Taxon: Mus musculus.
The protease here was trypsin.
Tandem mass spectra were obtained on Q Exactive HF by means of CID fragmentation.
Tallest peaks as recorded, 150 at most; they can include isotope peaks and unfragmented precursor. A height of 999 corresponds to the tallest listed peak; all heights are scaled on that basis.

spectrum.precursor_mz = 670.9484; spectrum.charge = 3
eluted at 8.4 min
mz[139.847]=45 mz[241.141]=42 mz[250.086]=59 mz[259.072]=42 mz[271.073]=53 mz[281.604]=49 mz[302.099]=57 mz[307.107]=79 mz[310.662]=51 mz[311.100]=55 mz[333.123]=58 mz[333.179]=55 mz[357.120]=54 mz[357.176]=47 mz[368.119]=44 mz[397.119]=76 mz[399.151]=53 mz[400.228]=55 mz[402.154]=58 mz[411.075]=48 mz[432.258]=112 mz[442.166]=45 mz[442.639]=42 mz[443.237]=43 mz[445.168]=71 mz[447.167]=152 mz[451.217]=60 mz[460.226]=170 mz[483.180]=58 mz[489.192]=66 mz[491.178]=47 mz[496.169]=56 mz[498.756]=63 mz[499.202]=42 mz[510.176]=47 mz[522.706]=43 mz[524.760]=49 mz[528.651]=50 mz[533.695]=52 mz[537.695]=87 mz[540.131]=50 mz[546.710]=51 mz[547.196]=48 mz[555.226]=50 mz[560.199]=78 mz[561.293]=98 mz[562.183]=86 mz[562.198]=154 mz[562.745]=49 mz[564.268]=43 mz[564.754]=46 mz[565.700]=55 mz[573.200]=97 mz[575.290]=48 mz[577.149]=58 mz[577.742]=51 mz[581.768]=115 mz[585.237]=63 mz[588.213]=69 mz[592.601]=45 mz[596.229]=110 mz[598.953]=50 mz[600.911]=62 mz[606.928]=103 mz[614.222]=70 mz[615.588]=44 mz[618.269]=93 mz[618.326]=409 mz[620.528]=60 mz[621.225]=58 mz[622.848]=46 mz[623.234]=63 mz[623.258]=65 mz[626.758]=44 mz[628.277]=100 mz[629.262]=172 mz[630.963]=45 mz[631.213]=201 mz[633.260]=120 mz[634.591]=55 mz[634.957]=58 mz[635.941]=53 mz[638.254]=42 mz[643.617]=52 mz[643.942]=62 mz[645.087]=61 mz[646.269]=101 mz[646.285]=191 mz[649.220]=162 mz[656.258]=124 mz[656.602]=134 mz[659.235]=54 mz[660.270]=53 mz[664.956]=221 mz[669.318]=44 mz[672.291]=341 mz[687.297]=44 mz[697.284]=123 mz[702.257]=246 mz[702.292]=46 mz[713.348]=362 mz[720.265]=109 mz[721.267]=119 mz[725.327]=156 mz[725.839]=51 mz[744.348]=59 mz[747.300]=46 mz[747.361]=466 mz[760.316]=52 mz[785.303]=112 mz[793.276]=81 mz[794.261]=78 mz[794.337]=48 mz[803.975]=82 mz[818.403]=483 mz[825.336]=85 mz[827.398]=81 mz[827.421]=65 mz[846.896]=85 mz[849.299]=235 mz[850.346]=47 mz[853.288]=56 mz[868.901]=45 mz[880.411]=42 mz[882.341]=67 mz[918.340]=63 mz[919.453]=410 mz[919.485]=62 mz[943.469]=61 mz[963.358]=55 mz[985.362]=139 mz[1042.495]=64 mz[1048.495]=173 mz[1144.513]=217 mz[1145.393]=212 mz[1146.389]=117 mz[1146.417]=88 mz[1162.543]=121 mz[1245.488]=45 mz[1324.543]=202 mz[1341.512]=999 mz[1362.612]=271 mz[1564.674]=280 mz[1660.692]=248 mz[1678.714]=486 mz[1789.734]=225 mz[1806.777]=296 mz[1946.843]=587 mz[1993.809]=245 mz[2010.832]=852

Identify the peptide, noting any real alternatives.
- [Carbamidomethyl]-M[Oxidation]QNDSAENETAEGEEKR - strong

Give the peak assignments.
333.123  b(2)
432.258  y(3)
445.168  int QNDS
447.167  b(3)
451.217  y(8)-H2O(2+)
460.226  y(8)(2+)
561.293  y(4)
562.198  b(4)
581.768  y(10)(2+)
618.326  y(5)
631.213  b(5)-H2O
646.285  y(11)(2+)
649.220  b(5)
664.956  precursor-H2O(3+)
702.257  b(6)-H2O
720.265  b(6)
725.327  y(13)(2+)
747.361  y(6)
785.303  b(7)-CH4SO
818.403  y(7)
849.299  b(7)
919.453  y(8)
963.358  b(8)
1048.495  y(9)
1144.513  y(10)-H2O
1162.543  y(10)
1362.612  y(12)
1564.674  y(14)
1660.692  y(15)-H2O
1678.714  y(15)
1789.734  y(16)-NH3
1806.777  y(16)
2010.832  precursor

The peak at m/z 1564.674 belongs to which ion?
m/z: 1564.674 | Ion: y(14) | Description: the last 14 residues (DSAENETAEGEEKR), charge 1+

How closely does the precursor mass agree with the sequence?
With a calculated m/z of 670.9484, the error comes to +0.1 ppm.